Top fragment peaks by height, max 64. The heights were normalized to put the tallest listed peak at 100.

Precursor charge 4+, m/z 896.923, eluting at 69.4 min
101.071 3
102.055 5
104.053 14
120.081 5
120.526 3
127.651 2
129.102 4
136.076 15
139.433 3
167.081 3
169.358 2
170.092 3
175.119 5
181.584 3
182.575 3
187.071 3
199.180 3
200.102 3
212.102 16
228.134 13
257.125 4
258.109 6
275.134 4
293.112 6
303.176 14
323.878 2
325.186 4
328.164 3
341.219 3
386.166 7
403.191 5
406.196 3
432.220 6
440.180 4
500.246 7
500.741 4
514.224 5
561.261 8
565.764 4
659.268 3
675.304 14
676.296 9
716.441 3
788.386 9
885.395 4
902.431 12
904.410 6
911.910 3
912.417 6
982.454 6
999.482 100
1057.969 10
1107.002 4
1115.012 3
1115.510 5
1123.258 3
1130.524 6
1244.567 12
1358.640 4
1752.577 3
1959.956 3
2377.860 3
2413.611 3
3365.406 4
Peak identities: {"175.12": "y1", "303.18": "y2", "432.22": "y3", "561.26": "y4", "675.30": "y5", "788.39": "y6", "902.43": "y7", "999.48": "y8", "500.25": "y8^2", "1130.52": "y9", "565.76": "y9^2", "1244.57": "y10", "187.07": "b2", "258.11": "b3", "386.17": "b4", "514.22": "b5", "904.41": "b8", "1057.97": "b18^2", "982.45": "y8-NH3", "200.10": "int AQ", "212.10": "int PN", "228.13": "int LN", "257.13": "int QQ", "293.11": "int YE", "325.19": "int PNL", "341.22": "int ILN", "406.20": "int YEI", "440.18": "int FYE", "101.07": "immonium Q", "102.06": "immonium E", "104.05": "immonium M", "120.08": "immonium F", "136.08": "immonium Y"}
Candidates, best first:
#1 ADAQQN[Deamidated]KFNKDQQSAFYEILNMPNLNEEQR (likely)
#2 ADAQQNKFN[Deamidated]KDQQSAFYEILNMPNLNEEQR (unlikely)
#3 ADAQQNKFNKDQQ[Deamidated]SAFYEILNMPNLNEEQR (unlikely)
#4 ADAQQNKFNKDQ[Deamidated]QSAFYEILNMPNLNEEQR (unlikely)
These differ only in where the modification sits.
Measured neutral mass: 3583.663 Da

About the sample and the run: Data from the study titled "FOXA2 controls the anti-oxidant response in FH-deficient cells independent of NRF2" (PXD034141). organism=Mus musculus. Recorded for this sample: strain: Fh1fl/fl cell line; material: cells; genotype: wild type (Fh1 floxed); time: 48 hours culture; extract: RIME immunoprecipitation, on-bead tryptic digest. Protein cleavage by trypsin. Which instrument and fragmentation? Q Exactive HF and HCD.